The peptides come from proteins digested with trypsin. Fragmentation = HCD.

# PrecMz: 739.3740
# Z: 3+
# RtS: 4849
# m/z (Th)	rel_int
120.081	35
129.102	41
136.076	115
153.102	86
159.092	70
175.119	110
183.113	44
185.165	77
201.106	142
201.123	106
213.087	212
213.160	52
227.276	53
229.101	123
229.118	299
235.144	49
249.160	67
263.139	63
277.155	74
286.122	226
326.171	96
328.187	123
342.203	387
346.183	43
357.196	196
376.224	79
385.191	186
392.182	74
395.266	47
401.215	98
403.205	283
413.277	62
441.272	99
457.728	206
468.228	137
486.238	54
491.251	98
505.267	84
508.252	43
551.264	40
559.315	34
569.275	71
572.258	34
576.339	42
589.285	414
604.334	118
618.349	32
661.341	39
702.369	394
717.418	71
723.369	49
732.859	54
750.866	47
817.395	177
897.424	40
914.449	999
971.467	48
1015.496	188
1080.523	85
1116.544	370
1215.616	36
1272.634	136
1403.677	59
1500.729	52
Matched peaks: -
Call: unassigned